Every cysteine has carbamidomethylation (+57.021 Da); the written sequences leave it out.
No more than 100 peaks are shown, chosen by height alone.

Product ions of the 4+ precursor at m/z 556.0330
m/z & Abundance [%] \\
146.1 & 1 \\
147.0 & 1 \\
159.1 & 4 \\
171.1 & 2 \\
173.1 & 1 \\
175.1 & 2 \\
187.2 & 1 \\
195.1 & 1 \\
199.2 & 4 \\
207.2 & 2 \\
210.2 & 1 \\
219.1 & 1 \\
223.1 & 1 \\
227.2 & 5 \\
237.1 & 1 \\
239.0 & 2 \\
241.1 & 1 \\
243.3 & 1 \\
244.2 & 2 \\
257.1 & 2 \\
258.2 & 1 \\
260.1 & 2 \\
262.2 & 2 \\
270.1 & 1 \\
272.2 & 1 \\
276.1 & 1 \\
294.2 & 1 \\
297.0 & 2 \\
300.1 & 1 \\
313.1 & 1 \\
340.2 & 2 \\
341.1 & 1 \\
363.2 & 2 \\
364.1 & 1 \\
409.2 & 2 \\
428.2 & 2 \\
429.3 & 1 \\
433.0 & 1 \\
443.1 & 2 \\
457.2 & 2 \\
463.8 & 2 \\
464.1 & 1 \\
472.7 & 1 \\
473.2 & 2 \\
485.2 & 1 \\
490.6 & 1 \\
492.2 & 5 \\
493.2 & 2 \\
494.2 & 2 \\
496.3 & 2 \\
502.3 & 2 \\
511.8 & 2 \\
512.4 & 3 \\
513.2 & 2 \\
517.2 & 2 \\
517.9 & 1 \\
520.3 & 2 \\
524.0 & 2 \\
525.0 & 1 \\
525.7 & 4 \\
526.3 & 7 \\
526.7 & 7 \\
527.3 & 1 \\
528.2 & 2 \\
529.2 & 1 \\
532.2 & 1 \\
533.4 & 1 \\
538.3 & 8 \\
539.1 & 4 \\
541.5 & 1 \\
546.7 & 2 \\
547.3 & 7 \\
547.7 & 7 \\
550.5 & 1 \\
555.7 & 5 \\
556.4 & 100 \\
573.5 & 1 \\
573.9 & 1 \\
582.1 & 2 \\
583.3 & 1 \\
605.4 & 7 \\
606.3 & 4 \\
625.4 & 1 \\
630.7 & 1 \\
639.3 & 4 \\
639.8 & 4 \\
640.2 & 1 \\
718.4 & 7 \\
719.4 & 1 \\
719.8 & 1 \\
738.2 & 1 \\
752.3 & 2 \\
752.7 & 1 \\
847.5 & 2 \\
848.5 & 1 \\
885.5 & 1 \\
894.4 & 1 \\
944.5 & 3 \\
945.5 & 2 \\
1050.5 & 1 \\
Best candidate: RKGEESESFLNPELLETSR
Confidence in the match: 0.99
Modified residues: none | Monoisotopic mass: 2220.1022 Da | Precursor error: +0.3 ppm | Matched intensity: 16% | Backbone bonds with an ion: 9 of 18 | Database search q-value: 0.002 | Order not fixed by the main ion series: R1-F9, L10-N11
Fragment matches:
* 175.1 = y1
* 262.2 = y2
* 363.2 = y3
* 492.2 = y4
* 493.2 = y4 iso1
* 525.7 = b9^2
* 605.4 = y5
* 606.3 = y5 iso1
* 639.3 = b11^2
* 718.4 = y6
* 719.4 = y6 iso1
* 752.3 = b13^2
* 847.5 = y7
* 848.5 = y7 iso1
* 944.5 = y8
* 945.5 = y8 iso1
* 1050.5 = b9

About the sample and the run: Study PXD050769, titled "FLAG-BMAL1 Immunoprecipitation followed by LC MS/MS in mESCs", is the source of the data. The sample comes from Mus musculus. Conditions of this sample: strain: embryonic stem cells; material: nuclear extract; genotype: FLAG-BMAL1 expressing; treatment: anti-FLAG immunoprecipitation; extract: anti-FLAG pull-down, on-bead tryptic digest. The sample was digested using trypsin. Spectra were acquired by HCD fragmentation; the instrument was LTQ Orbitrap. The fragment scans are low resolution (about ±0.5 m/z).